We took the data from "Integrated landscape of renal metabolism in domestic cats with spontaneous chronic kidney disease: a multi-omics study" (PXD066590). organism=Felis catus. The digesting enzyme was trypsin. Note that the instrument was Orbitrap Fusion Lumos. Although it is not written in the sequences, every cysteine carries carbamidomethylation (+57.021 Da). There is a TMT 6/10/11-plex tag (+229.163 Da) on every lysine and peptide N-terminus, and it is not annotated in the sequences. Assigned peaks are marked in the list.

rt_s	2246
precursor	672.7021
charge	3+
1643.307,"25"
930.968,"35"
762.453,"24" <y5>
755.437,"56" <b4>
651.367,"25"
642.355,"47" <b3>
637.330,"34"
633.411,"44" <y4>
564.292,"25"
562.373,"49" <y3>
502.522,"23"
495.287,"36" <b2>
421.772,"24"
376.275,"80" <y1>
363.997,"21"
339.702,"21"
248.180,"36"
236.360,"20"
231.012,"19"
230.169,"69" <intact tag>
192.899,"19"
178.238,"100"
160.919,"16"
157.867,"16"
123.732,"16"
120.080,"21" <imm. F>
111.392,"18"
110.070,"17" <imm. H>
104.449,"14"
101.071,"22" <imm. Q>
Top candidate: QHFLQQNEEASVK (0.99)
Mass error: +0.1 ppm | Intensity explained: 48% | Bond coverage: 7 of 12 | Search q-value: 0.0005 | Source protein: GB1/RHD3-type G domain-containing protein (GBP6, A0ABI7YYN4) | Residues: 392-404 | Neutral mass: 2015.084 Da